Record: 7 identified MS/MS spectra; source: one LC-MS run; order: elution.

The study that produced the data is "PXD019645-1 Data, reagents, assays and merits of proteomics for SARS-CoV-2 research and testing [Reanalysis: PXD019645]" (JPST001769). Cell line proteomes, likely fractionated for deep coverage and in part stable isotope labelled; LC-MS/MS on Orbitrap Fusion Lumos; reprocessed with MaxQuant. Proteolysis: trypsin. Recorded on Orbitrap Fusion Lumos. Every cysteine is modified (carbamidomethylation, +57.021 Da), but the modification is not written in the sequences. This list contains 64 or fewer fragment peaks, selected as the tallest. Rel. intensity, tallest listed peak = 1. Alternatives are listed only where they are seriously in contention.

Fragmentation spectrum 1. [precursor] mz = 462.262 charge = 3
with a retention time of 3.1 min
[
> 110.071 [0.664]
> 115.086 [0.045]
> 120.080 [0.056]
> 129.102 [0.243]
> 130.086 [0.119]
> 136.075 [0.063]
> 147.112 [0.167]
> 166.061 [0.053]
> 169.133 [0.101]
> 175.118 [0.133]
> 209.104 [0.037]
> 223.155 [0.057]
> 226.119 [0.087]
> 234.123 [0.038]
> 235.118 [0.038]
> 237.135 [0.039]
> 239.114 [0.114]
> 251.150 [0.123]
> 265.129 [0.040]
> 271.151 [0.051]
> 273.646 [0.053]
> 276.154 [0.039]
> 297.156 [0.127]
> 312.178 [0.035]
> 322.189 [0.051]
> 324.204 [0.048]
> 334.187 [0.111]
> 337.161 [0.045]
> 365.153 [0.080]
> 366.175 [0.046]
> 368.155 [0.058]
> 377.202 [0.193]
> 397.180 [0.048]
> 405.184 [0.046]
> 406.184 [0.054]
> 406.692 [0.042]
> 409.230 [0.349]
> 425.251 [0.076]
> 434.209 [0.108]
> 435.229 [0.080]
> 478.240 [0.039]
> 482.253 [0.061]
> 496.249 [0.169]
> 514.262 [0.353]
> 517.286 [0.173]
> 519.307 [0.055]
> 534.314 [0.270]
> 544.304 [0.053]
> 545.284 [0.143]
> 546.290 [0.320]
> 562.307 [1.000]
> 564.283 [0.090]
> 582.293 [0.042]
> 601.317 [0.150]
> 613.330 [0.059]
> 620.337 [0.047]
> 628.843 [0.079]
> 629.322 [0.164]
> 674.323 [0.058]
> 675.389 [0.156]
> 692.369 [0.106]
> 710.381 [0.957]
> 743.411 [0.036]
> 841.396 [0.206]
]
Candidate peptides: {"KPQAHLPVHTEK": 0.99}
Formula: C62H101N19O17
Labelled peaks:
110.071: Imm-H
129.102: y1-H2O+
130.086: y1-NH3+
147.112: y1+
209.104: int AH
223.155: int HL-CO
226.119: int PQ
237.135: int VH
239.114: int HT
251.150: int HL
276.154: y2+
297.156: int PQA
334.187: int PVH
337.161: int QAH
368.155: int HTE
377.202: y3+
425.251: b4+
496.249: y4-H2O+
514.262: y4+
534.314: a5+
544.304: b5-H2O+
545.284: b5-NH3+
562.307: b5+
613.330: y5+
628.843: y11++
675.389: b6+
692.369: y6-H2O+
710.381: y6+

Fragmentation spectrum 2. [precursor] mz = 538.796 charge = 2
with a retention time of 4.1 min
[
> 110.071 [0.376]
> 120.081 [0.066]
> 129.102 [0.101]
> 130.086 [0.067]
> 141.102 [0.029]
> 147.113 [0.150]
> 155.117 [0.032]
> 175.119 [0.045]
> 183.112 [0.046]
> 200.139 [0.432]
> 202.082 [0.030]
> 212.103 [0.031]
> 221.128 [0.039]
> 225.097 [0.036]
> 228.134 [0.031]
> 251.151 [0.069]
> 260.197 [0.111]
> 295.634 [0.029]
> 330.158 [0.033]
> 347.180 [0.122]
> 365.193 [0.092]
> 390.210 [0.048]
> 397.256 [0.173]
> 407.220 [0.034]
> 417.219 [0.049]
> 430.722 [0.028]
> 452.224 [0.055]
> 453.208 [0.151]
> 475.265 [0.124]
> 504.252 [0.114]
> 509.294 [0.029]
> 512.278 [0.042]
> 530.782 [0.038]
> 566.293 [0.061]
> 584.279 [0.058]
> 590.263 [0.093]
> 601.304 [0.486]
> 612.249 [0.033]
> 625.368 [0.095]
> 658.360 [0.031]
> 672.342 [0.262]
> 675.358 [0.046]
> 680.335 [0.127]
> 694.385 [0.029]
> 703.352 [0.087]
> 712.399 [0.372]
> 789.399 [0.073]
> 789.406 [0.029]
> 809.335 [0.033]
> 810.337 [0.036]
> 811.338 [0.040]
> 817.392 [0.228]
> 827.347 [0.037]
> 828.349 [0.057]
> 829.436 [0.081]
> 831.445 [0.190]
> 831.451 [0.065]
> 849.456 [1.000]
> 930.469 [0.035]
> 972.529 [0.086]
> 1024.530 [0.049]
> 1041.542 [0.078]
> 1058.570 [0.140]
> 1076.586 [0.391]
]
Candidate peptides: {"NIHSLDHLK": 0.99}
Formula: C47H77N15O14
Labelled peaks:
110.071: Imm-H
129.102: y1-H2O+
130.086: y1-NH3+
147.113: y1+
200.139: a2+
225.097: int HS
228.134: b2+
251.151: int IH
260.197: y2+
347.180: b3-H2O+
365.193: b3+
397.256: y3+
452.224: b4+
453.208: int HSLD
512.278: y4+
625.368: y5+
680.335: b6+
694.385: y6-H2O+
712.399: y6+
789.399: a7+
817.392: b7+
831.445: y7-H2O+
849.456: y7+
930.469: b8+
1076.586: precursor+

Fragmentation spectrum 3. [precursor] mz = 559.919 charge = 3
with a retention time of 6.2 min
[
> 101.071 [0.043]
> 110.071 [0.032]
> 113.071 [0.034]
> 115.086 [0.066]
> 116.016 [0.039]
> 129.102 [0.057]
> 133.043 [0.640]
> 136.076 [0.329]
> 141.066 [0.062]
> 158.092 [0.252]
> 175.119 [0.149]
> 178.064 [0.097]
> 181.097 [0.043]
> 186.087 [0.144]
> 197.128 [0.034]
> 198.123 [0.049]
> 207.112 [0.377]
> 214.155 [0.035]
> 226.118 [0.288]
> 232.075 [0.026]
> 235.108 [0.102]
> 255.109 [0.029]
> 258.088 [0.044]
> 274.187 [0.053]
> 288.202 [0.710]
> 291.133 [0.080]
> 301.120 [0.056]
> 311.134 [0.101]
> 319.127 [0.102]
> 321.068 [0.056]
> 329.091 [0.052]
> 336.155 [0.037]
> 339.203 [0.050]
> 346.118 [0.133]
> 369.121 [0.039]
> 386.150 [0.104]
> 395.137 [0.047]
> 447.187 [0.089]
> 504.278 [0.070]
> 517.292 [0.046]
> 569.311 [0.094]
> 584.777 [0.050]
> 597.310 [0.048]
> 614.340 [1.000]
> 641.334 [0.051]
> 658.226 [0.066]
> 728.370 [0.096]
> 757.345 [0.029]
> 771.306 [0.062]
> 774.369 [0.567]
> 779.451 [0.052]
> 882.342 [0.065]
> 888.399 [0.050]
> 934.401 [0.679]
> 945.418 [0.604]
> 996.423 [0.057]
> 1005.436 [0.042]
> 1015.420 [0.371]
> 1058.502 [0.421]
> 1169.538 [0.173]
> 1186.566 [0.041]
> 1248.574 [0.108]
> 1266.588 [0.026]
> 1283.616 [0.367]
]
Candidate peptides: {"AYCPQIGCSHTDIR": 0.99}
Formula: C69H108N22O23S2
Labelled peaks:
101.071: Imm-Q
110.071: Imm-H
133.043: Imm-C(cam)
136.076: Imm-Y
158.092: y1-NH3+
175.119: y1+
207.112: a2+
235.108: b2+
288.202: y2+
339.203: int PQI
386.150: int CPQ
395.137: b3+
504.278: y4+
584.777: y10-H2O++
641.334: y5+
728.370: y6+
888.399: y7+
945.418: y8+
1058.502: y9+
1169.538: y10-NH3+
1186.566: y10+
1266.588: y11-NH3+
1283.616: y11+

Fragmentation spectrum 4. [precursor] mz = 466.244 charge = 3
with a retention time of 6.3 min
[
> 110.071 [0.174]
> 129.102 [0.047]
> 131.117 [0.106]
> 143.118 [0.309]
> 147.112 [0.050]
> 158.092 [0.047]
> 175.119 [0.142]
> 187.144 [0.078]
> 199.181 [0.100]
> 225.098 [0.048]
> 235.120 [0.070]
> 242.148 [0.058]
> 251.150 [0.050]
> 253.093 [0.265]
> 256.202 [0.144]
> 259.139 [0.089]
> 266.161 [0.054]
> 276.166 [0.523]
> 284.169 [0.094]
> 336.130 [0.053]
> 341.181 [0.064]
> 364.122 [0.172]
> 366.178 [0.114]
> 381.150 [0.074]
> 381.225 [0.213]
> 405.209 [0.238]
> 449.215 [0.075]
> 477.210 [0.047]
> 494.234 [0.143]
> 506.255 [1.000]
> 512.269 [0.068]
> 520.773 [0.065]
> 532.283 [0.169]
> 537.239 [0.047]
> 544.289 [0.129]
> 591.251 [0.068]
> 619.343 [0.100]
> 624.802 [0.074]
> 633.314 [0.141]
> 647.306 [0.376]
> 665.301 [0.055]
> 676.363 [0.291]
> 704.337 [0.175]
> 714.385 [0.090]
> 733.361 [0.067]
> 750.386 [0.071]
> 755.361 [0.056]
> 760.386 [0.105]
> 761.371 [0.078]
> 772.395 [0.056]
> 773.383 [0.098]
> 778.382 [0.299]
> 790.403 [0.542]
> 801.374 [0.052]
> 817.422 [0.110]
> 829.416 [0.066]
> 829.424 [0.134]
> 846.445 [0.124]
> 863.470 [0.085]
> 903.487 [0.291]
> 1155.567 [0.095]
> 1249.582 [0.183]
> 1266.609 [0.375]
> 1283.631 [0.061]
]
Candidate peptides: {"HLQEVNGELTTR": 0.98}
Formula: C58H97N19O21
Labelled peaks:
110.071: Imm-H
158.092: y1-NH3+
175.119: y1+
251.150: b2+
259.139: y2-NH3+
276.166: y2+
619.343: y5+
676.363: y6+
704.337: b6-NH3+
750.386: a7+
772.395: y7-H2O+
773.383: y7-NH3+
778.382: b7+
790.403: y7+

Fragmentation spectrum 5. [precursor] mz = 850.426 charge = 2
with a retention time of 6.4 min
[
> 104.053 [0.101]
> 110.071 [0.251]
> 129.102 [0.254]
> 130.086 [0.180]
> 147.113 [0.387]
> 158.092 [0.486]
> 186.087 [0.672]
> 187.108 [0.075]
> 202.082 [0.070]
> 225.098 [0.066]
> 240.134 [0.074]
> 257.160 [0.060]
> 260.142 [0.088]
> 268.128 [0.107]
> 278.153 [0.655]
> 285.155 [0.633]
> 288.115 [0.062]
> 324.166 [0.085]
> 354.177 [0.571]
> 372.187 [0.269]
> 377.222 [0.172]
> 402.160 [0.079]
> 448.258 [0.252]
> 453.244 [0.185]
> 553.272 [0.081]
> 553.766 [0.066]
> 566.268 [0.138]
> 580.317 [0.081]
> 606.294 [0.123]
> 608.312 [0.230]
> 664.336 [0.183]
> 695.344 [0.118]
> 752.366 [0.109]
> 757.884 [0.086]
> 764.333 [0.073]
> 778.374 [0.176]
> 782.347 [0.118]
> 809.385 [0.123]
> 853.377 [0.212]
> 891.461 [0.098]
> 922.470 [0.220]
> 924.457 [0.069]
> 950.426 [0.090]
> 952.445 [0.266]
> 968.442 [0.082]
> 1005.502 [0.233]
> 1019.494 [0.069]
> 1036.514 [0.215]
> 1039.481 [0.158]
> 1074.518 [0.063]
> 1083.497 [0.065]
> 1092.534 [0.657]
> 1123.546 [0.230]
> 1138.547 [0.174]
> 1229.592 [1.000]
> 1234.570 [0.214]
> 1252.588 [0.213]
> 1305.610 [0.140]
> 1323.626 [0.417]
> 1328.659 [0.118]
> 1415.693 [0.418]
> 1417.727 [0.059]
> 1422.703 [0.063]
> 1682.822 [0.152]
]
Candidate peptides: {"NAVSVHSNLNSEAVMK": 0.99}
Formula: C70H118N22O25S
Labelled peaks:
104.053: Imm-M
110.071: Imm-H
129.102: y1-H2O+
130.086: y1-NH3+
147.113: y1+
158.092: a2+
186.087: b2+
187.108: int VS
202.082: int SN
225.098: int HS
257.160: a3+
260.142: y2-H2O+
268.128: b3-NH3+
278.153: y2+
285.155: b3+
324.166: int SVH
354.177: b4-H2O+
372.187: b4+
377.222: y3+
402.160: int NSEA
448.258: y4+
453.244: b5-H2O+
553.272: b11-H2O++
553.766: b11-NH3++
580.317: a6+
606.294: y11-H2O++
608.312: b6+
664.336: y6+
695.344: b7+
757.884: y14++
778.374: y7+
809.385: b8+
891.461: y8+
922.470: b9+
1005.502: y9+
1019.494: b10-NH3+
1036.514: b10+
1074.518: y10-H2O+
1092.534: y10+
1123.546: b11+
1229.592: y11+
1234.570: b12-H2O+
1252.588: b12+
1305.610: b13-H2O+
1323.626: b13+
1328.659: y12+
1415.693: y13+
1422.703: b14+

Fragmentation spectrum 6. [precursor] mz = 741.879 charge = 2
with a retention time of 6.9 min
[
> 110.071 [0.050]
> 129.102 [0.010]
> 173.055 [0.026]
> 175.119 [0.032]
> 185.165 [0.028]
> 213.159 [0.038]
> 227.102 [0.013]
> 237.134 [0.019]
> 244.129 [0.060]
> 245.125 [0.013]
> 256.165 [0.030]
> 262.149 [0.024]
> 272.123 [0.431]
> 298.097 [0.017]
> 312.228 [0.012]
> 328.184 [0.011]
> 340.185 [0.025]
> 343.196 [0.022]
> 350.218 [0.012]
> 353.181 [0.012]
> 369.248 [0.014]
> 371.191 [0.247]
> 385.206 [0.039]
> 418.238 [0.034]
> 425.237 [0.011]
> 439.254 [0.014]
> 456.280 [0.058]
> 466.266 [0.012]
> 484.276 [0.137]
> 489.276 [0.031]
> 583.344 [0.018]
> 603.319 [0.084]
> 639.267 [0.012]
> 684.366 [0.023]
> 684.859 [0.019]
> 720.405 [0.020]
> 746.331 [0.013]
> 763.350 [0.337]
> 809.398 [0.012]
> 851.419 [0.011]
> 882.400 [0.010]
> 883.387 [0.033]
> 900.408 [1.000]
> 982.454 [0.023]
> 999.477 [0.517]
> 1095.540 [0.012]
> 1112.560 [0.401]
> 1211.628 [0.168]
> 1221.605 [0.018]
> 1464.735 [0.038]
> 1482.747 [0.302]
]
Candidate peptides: {"DGVVLVHCNAGVSR": 0.99}
Formula: C61H103N21O20S
Labelled peaks:
110.071: Imm-H
173.055: b2+
175.119: y1+
185.165: int VL-CO
213.159: int VL
237.134: int VH
244.129: a3+
245.125: y2-NH3+
256.165: int GVV
262.149: y2+
272.123: b3+
298.097: int HC
312.228: int VVL
343.196: a4+
350.218: int LVH
353.181: b4-H2O+
369.248: int GVVL
371.191: b4+
418.238: y4+
456.280: a5+
466.266: b5-H2O+
484.276: b5+
489.276: y5+
583.344: b6+
603.319: y6+
684.366: y13++
720.405: b7+
763.350: y7+
882.400: y8-H2O+
883.387: y8-NH3+
900.408: y8+
982.454: y9-NH3+
999.477: y9+
1095.540: y10-NH3+
1112.560: y10+
1211.628: y11+
1221.605: b12+
1482.747: precursor+

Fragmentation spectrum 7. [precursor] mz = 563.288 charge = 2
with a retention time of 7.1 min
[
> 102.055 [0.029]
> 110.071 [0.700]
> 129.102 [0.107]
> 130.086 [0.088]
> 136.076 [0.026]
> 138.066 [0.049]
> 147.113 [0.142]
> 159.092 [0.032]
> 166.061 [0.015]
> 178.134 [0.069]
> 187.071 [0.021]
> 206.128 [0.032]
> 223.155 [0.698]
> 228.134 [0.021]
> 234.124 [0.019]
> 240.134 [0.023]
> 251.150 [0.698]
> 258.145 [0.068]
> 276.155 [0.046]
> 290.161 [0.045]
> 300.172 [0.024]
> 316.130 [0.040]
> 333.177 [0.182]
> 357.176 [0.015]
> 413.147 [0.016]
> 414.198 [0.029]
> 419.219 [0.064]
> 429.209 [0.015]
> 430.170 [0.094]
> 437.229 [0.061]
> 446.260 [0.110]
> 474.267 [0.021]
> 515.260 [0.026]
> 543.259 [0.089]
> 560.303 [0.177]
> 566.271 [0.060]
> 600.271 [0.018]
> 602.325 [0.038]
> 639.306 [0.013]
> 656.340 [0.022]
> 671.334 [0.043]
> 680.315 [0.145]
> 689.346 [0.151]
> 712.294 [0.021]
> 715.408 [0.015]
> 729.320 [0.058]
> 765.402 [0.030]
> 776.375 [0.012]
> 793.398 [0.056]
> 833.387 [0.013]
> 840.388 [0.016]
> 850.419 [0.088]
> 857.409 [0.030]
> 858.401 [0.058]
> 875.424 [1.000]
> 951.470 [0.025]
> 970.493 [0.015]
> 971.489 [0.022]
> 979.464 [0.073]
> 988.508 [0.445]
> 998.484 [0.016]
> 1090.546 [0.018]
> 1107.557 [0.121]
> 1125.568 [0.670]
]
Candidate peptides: {"HLWENLGEK": 0.99}
Formula: C51H76N14O15
Labelled peaks:
102.055: Imm-E
110.071: Imm-H
129.102: y1-H2O+
130.086: y1-NH3+
147.113: y1+
159.092: Imm-W
187.071: int GE
223.155: a2+
228.134: int NL
251.150: b2+
258.145: y2-H2O+
276.155: y2+
300.172: int LW
316.130: int WE
333.177: y3+
357.176: int ENL
414.198: int ENLG
419.219: b3-H2O+
429.209: y7-H2O++
430.170: int WEN
437.229: b3+
446.260: y4+
543.259: int LWEN
560.303: y5+
566.271: b4+
671.334: y6-H2O+
680.315: b5+
689.346: y6+
765.402: a6+
776.375: b6-NH3+
793.398: b6+
833.387: b7-NH3+
850.419: b7+
857.409: y7-H2O+
858.401: y7-NH3+
875.424: y7+
951.470: a8+
970.493: y8-H2O+
971.489: y8-NH3+
979.464: b8+
988.508: y8+
1125.568: precursor+